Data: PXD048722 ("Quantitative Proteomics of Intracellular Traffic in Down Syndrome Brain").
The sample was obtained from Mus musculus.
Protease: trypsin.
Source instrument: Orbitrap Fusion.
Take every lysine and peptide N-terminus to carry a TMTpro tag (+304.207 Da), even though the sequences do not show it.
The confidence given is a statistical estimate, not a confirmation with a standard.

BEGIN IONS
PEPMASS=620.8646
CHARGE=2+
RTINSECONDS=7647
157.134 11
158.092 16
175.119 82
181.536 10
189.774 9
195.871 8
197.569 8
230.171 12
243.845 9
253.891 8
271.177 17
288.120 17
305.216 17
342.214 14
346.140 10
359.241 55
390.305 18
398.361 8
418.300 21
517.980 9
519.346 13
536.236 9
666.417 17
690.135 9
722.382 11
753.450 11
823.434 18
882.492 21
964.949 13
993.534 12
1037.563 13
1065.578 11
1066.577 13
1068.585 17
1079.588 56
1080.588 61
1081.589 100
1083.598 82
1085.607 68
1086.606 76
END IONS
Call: LTFSEAIR (99%)
Elemental formula: C50[13C]7H94N12[15N]2O16
Monoisotopic mass: 1239.7148 Da
Precursor error: -0.1 ppm
Protein: Glutamate receptor 4 (Gria4, Q9Z2W8)
Location: 849-856
Species: Mus musculus
Measured neutral mass: 1239.715 Da
Order not shown by the fragments: A6-I7
Explained peaks:
ion	m/z
y1	175.119
y3	359.241
b5	882.492
b1	418.300
y7	823.434
a1	390.305
internal-SEA	288.120
b3	666.417
y2-NH3	271.177
cleaved tag	305.216
y1-NH3	158.092
y3-NH3	342.214
b2	519.346
y6	722.382
b4	753.450